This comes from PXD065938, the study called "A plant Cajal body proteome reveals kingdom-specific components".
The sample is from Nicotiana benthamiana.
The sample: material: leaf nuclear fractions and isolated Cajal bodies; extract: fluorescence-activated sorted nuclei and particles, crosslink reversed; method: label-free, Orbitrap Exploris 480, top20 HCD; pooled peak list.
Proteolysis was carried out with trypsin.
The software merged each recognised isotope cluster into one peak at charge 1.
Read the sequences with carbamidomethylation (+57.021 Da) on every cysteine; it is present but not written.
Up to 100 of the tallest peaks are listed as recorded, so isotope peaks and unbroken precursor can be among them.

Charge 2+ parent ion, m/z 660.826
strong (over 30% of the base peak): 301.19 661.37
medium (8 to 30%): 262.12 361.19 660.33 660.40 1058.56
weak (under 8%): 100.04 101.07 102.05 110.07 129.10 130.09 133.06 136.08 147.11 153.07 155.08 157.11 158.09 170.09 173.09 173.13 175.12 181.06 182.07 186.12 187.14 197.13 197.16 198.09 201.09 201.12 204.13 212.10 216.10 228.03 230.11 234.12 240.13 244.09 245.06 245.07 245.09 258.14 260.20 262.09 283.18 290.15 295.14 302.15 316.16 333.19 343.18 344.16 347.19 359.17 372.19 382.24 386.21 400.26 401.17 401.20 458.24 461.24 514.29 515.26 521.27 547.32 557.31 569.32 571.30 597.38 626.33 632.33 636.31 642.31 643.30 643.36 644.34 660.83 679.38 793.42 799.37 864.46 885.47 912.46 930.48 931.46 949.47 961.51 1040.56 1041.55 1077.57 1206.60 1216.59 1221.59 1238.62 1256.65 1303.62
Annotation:
mz,ion
147.11,y(1) +K
260.20,y(2) +I
679.38,y(5) +QQY
793.42,y(6) +N
864.46,y(7) +A
961.51,y(8) +P
1058.56,y(9) +P
262.09,b(2) +NM[+15.9949]
129.10,y(1)-18
130.09,y(1)-17
1041.55,y(9)-17
521.27,y(9)-17^2
198.09,b(2)-64
245.06,b(2)-17
295.14,b(3)-64
101.07,imm. Q
136.08,imm. Y
Match: NM[+15.9949]PPANQQYIK selected as M+1
Probability correct: 0.85
Modifications: oxidation on M2
Molecular formula: C57H90N16O18S
Monoisotopic mass: 1318.6340 Da
Order not fixed by the main ion series: N1-M2, Q7-Y9